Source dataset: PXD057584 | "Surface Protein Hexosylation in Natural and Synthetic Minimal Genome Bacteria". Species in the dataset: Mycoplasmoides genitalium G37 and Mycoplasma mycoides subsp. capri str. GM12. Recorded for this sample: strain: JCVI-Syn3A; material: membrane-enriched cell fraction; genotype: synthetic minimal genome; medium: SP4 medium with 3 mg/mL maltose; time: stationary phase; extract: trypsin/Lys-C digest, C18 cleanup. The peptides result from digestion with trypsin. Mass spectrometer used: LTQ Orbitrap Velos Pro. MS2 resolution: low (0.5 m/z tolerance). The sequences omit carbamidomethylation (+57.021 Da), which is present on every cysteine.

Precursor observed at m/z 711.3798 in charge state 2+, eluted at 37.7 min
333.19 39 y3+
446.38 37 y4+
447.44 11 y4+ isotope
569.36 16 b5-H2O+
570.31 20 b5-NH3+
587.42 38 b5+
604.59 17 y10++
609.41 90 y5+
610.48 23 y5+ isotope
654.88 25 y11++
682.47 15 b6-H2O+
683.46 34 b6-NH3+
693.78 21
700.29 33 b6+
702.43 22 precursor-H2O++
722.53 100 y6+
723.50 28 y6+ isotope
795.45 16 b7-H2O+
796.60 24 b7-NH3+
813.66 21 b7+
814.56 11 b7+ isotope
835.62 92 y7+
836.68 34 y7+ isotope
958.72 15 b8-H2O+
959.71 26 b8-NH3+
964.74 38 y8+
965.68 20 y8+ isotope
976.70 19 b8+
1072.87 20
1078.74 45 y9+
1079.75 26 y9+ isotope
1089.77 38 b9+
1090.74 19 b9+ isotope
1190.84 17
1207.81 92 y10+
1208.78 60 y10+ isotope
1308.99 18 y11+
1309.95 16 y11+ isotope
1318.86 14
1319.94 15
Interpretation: ITENEILYLGEK (prob. 0.99)
PTMs: none; Elemental formula: C64H104N14O22; Calculated monoisotopic mass: 1420.7450 Da; Bonds covered: 9 of 11; Source protein: Uncharacterized protein (TS59_0668, A0AAE2JTA6); Protein positions: 119-130; Measured neutral mass: 1420.745 Da; Order not shown by the fragments: G10-K12